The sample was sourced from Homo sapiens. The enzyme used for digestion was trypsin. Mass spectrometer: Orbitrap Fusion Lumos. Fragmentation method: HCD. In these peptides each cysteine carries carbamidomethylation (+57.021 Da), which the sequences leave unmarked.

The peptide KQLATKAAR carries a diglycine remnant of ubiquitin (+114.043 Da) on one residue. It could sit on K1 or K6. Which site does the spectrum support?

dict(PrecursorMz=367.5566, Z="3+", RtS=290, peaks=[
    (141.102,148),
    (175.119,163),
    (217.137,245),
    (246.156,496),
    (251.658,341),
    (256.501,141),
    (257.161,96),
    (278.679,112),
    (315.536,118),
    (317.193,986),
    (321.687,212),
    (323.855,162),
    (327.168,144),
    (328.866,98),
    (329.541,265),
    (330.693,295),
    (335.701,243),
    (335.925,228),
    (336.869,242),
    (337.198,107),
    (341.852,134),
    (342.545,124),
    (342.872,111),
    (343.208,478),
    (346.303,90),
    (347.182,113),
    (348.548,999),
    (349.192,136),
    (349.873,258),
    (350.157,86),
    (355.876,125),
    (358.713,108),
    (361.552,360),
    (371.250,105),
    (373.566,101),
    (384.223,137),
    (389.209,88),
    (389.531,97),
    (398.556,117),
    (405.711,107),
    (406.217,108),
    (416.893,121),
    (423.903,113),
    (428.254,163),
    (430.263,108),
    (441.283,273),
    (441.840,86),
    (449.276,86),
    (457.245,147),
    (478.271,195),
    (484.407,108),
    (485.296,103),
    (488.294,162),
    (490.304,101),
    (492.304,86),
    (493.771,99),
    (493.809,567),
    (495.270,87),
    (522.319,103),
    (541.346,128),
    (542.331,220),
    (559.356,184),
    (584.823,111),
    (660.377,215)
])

Compatible with y5(2+) at 330.693, b4 at 441.283 and b5 at 542.331: K6. Not compatible: K1. The modification lies on K6, hence KQLATK[GG]AAR.

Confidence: almost certain
Fragment annotation:
175.119,y1
246.156,y2
257.161,b2
317.193,y3
321.687,y5-H2O(2+)
330.693,y5(2+)
361.552,parent-H2O(3+)
384.223,b6-NH3(2+)
428.254,b7(2+)
441.283,b4
478.271,y8-NH3(2+)
542.331,b5
660.377,y5